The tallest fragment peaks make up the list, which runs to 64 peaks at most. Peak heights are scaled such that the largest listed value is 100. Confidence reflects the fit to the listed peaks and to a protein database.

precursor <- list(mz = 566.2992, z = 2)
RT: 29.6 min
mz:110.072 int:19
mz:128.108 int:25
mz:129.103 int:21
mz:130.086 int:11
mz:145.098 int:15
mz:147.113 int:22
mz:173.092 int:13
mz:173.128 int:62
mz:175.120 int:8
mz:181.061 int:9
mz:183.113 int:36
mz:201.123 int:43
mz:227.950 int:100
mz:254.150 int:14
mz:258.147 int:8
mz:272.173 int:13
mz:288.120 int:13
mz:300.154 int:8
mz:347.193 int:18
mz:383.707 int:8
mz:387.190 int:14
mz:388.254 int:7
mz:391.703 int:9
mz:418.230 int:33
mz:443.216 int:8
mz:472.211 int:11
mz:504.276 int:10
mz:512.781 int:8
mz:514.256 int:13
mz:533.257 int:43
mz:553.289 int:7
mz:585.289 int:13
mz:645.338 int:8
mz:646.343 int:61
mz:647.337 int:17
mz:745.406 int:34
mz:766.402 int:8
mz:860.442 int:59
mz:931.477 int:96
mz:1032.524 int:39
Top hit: VTADVIDAAEK (prob. 99%)
Modified residues: none
Calculated mass: 1130.5819 Da
Mass error: +1.7 ppm
Explained intensity: 70%
Protein: D-3-phosphoglycerate dehydrogenase (PHGDH, G5BV17)
Taxon: Heterocephalus glaber
Order not fixed by the main ion series: A9-E10
Fragment annotation:
129.103  y1-H2O
130.086  y1-NH3
145.098  internal TA-CO
147.113  y1
173.092  internal TA
173.128  a2
183.113  b2-H2O
201.123  b2
254.150  b3-H2O
258.147  y2-H2O
288.120  internal TAD
300.154  internal IDA
347.193  y3
387.190  b4
418.230  y4
443.216  internal DVID
533.257  y5
646.343  y6
745.406  y7
860.442  y8
931.477  y9
1032.524  y10

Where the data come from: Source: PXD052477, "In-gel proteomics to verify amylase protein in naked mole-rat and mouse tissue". Species listed for the study: Mus musculus and Heterocephalus glaber. Sample details: extract: in-gel tryptic digest. Digestion was done with trypsin. The spectra come from Orbitrap Exploris 480, and fragmentation was by HCD.